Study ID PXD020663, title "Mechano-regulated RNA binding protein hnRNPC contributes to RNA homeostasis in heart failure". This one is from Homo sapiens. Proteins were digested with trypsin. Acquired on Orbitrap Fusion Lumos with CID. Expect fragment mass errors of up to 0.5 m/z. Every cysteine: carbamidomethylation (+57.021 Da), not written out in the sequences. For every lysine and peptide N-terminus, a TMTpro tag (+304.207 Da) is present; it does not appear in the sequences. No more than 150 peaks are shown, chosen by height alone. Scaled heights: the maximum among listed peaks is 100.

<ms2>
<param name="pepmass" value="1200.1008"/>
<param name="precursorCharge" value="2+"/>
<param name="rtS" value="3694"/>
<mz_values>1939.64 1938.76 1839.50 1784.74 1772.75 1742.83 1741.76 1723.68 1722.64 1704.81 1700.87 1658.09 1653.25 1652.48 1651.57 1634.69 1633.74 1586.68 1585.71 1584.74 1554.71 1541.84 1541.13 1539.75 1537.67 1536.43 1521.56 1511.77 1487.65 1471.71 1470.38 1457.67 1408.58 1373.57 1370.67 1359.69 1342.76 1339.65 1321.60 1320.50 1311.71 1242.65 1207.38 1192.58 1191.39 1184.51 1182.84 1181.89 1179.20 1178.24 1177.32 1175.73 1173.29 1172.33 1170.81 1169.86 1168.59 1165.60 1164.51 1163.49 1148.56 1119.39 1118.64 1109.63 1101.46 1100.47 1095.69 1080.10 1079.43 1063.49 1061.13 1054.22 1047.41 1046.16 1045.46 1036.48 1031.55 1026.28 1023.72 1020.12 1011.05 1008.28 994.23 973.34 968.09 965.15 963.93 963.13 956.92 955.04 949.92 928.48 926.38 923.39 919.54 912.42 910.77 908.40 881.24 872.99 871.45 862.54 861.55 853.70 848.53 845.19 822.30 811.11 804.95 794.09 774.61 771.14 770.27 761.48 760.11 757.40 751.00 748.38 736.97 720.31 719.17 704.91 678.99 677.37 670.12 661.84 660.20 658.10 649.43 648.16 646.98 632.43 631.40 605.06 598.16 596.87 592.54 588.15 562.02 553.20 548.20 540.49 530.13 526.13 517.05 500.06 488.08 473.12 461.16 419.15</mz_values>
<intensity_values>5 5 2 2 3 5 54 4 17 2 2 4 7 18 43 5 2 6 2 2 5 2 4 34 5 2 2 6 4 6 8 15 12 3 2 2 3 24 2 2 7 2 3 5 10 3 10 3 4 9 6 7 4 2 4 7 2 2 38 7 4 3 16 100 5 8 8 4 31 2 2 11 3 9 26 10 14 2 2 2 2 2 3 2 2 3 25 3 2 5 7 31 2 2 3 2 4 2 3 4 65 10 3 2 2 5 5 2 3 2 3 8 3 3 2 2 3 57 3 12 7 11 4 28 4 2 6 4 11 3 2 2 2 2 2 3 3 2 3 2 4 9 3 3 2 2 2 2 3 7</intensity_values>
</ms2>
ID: RSEAPPHIFSISDNAYQY
Confidence in the match: 0.99
Modified residues: only the fixed ones; Intensity explained: 62%; Bond coverage: 16 of 17; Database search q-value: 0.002; Observed mass: 2398.187 Da
Ion assignments: b_1 = 461.16; y_3 = 473.12; y_4-H2O = 526.13; b_2-H2O = 530.13; b_2 = 548.20; a_3 = 649.43; y_5 = 658.10; b_3-NH3 = 660.20; b_3 = 677.37; b_10-H2O^2 = 704.91; a_4 = 720.31; b_4 = 748.38; b_13^2 = 871.45; b_14^2 = 928.48; b_15^2 = 963.93; y_8 = 973.34; b_16-H2O^2 = 1036.48; b_16^2 = 1045.46; b_7 = 1079.43; b_17^2 = 1109.63; a_8 = 1164.51; y_10 = 1207.38; b_9-H2O = 1321.60; b_9 = 1339.65; b_10-H2O = 1408.58; y_12 = 1457.67; y_13-NH3 = 1537.67; b_11 = 1539.75; y_13 = 1554.71; y_14-H2O = 1633.74; y_14-NH3 = 1634.69; y_14 = 1651.57; y_14 13C = 1652.48; y_15 = 1722.64; b_13 = 1741.76; b_13 13C = 1742.83; y_17 = 1938.76; y_17 13C = 1939.64